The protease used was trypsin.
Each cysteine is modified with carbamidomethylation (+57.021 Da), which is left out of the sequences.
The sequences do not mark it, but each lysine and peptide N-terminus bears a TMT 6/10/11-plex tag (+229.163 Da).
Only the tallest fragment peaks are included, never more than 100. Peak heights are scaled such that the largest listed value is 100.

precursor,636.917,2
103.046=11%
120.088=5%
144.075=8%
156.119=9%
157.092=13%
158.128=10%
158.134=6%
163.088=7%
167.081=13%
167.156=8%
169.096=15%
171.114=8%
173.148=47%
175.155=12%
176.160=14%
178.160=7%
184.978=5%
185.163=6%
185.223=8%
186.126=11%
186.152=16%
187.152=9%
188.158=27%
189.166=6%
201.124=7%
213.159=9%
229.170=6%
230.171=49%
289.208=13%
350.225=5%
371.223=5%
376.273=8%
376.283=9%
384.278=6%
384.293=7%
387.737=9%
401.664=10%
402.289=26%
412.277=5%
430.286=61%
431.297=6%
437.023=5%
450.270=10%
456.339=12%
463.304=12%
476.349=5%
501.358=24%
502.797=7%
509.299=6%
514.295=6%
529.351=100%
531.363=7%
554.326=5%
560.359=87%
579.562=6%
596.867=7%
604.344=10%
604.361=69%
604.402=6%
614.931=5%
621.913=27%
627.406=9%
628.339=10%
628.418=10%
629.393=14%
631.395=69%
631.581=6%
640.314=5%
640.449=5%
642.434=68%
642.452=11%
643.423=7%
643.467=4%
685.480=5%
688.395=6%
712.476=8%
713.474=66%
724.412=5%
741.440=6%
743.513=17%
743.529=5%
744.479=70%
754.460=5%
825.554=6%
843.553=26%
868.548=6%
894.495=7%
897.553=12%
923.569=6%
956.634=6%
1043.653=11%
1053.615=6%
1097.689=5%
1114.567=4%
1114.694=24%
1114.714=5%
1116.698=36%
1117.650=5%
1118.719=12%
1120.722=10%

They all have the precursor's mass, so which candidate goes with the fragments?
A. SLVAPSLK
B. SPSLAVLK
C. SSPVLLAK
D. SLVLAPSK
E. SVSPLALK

Answer: D
How many b and y ions match? 7 for A, 4 for B, 3 for C, 12 for D and 3 for E.

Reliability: confident, 99%
Peak identities: 169.096 is int(AP) | 185.163 is int(LV-CO) | 213.159 is int(LV) | 230.171 is tag ion | 289.208 is a1+ | 376.273 is y1+ | 402.289 is a2+ | 412.277 is b2-H2O+ | 430.286 is b2+ | 463.304 is y2+ | 501.358 is a3+ | 529.351 is b3+ | 560.359 is y3+ | 631.395 is y4+ | 642.434 is b4+ | 685.480 is a5+ | 713.474 is b5+ | 744.479 is y5+ | 843.553 is y6+ | 897.553 is b7+ | 956.634 is y7+